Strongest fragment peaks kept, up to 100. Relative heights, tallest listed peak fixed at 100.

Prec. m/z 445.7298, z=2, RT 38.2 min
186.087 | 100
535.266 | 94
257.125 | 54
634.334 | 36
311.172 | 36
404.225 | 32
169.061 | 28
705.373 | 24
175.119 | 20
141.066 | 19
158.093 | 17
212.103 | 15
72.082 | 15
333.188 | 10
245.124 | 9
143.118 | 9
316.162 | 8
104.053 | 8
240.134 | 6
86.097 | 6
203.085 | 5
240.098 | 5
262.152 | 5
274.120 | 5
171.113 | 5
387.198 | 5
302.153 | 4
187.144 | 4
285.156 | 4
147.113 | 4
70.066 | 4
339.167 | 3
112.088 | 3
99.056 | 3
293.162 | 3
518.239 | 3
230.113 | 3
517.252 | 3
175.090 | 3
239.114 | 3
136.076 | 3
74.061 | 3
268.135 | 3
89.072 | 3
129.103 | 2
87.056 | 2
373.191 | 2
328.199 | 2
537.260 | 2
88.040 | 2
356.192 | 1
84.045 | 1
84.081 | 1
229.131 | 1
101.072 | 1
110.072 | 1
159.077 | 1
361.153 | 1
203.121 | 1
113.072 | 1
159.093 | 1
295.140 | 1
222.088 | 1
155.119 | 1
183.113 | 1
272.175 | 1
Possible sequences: {"ANAVMAASR": "99%"}
Modified residues: none; Formula: C35H63N13O12S; Calculated mass: 889.4440 Da; Mass error: +1.2 ppm; Backbone bonds with an ion: 7 of 8; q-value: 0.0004; Taxon: Glycine max; Measured neutral mass: 889.445 Da; Residues the ladder does not order: A1-N2
Peak labels:
mz,ion
175.119,y1+
262.152,y2+
333.188,y3+
404.225,y4+
535.266,y5+
268.135,y5++
634.334,y6+
705.373,y7+
186.087,b2+
257.125,b3+
356.192,b4+
245.124,y2-NH3+
316.162,y3-NH3+
387.198,y4-NH3+
517.252,y5-H2O+
518.239,y5-NH3+
169.061,b2-NH3+
239.114,b3-H2O+
240.098,b3-NH3+
339.167,b4-NH3+
158.093,a2+
229.131,a3+
328.199,a4+
141.066,AS-H2O internal
143.118,AV-CO internal
159.077,AS internal
171.113,AV internal
175.090,MA-CO internal
203.085,MA internal
212.103,AAS-H2O internal
230.113,AAS internal
274.120,MAA internal
285.156,NAV internal
302.153,AVM internal
361.153,MAAS internal
373.191,AVMA internal
72.082,imm. V
87.056,imm. N
104.053,imm. M
112.088,imm. R-NH3

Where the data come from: The sample material stems from Glycine max. Sample details: material: leaf; setting: growth chamber, vermiculite; time: 28 days after planting. Cleaved with trypsin. Instrument for these spectra: Q Exactive HF.